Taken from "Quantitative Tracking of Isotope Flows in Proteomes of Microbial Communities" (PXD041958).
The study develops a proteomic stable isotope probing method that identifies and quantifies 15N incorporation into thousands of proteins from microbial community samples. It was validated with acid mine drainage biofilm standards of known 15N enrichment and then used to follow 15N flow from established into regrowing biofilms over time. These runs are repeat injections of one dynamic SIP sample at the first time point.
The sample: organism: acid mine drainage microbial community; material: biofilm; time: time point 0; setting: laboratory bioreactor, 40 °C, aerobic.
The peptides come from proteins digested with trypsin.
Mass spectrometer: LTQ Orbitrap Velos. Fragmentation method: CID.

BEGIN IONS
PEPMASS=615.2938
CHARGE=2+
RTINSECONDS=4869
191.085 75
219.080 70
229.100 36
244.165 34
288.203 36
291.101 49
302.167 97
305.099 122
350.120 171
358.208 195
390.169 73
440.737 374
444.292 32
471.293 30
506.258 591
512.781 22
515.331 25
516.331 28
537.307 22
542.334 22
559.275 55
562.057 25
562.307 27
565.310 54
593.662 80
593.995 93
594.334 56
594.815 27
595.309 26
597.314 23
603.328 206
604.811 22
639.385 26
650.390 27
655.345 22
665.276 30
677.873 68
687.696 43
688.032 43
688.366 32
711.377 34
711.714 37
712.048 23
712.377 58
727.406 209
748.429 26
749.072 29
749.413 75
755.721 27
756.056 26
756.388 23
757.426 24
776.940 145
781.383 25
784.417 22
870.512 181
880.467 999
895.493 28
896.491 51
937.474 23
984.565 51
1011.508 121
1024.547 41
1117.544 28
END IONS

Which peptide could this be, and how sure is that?
SMMPAFNYLR (high, 99%)

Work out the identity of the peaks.
y7 (880.467); y8^2+ (506.258); y7^2+ (440.737); b3 (350.120); y8 (1011.508); a2 (191.085); b2 (219.080); y5 (712.377); y4 (565.310); internal MP (229.100); y2 (288.203); b6 (665.276)

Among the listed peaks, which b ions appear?
b2, b3 and b6.

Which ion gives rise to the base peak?
m/z 880.467: y7, the last 7 residues (PAFNYLR), charge 1+.